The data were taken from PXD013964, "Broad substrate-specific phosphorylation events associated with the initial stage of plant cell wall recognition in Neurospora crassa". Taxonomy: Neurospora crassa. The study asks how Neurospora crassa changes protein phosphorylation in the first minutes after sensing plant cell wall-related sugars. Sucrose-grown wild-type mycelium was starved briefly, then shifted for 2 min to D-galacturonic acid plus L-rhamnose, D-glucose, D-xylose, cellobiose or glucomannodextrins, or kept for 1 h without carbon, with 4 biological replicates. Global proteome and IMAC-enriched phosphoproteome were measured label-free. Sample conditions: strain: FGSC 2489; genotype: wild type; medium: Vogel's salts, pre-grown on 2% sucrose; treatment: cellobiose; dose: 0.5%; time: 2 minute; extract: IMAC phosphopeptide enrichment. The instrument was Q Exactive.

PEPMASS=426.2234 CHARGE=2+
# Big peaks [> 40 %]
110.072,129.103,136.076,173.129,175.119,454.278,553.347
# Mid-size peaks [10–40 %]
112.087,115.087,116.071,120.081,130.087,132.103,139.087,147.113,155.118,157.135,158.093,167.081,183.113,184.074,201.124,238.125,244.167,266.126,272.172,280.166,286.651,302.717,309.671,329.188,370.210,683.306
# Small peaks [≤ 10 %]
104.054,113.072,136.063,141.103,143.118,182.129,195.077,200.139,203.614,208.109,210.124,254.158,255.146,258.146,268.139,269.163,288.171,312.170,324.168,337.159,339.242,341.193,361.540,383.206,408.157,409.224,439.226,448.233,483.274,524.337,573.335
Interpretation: SLVLS[Phospho]PR (confidence 0.99)
Error: +1.0 ppm; Intensity explained: 39%; Observed mass: 850.432 Da; Order not fixed by the main ion series: S1-L2, V3-S5
Peaks accounted for: 175.12 [y1] | 272.17 [y2] | 201.12 [b2] | 158.09 [y1-NH3] | 254.16 [y2-H2O] | 255.15 [y2-NH3] | 341.19 [y3-H3PO4] | 454.28 [y4-H3PO4] | 553.35 [y5-H3PO4] | 183.11 [b2-H2O] | 173.13 [a2] | 112.09 [imm(R-NH3)]